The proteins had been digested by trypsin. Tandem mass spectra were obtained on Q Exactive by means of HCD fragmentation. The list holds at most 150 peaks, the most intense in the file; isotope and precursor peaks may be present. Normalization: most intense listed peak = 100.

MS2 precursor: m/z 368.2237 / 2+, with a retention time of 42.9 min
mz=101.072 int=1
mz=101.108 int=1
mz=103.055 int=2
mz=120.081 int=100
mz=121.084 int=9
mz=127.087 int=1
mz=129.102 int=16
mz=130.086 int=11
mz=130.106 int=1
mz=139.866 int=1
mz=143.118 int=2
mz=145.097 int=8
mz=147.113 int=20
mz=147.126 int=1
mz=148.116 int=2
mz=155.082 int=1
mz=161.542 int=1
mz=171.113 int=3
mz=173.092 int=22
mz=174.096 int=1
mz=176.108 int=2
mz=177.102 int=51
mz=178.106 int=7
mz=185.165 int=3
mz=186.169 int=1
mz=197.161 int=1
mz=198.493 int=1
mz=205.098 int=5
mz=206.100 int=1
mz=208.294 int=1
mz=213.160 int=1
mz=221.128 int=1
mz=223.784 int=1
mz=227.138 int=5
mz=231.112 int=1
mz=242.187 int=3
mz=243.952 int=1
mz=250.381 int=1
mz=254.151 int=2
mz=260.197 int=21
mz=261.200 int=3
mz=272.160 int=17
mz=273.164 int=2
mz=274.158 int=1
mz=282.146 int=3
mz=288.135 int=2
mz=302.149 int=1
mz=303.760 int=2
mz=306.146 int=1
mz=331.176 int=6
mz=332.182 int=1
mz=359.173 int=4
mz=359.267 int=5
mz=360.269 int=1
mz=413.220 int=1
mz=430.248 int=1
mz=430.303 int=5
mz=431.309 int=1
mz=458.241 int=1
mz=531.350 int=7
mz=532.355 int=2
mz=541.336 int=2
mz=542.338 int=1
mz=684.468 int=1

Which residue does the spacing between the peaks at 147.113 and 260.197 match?
It works out to 113.084, which fits leucine or isoleucine (L/I) (residue mass 113.084).

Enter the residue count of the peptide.
7 residues.

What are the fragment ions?
m/z 147.11: y1
m/z 260.20: y2
m/z 359.27: y3
m/z 430.30: y4
m/z 531.35: y5
m/z 205.10: b2
m/z 306.15: b3
m/z 129.10: y1-H2O
m/z 130.09: y1-NH3
m/z 242.19: y2-H2O
m/z 288.14: b3-H2O
m/z 359.17: b4-H2O
m/z 458.24: b5-H2O
m/z 177.10: a2
m/z 143.12: AV-CO internal
m/z 145.10: TA-CO internal
m/z 155.08: TA-H2O internal
m/z 171.11: AV internal
m/z 173.09: TA internal
m/z 185.17: VL-CO internal
m/z 213.16: VL internal
m/z 254.15: TAV-H2O internal
m/z 272.16: TAV internal
m/z 101.11: imm. K
m/z 120.08: imm. F
m/z 121.08: imm. F+i
m/z 130.11: y1-H2O+i
m/z 148.12: y1+i
m/z 174.10: TA internal+i
m/z 178.11: a2+i
m/z 186.17: VL-CO internal+i
m/z 206.10: b2+i
m/z 261.20: y2+i
m/z 273.16: TAV internal+i
m/z 360.27: y3+i
m/z 431.31: y4+i
m/z 532.36: y5+i

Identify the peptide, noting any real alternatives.
GFTAVLK (almost certain)

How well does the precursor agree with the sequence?
Calculated m/z 368.2236 implies an error of +0.2 ppm.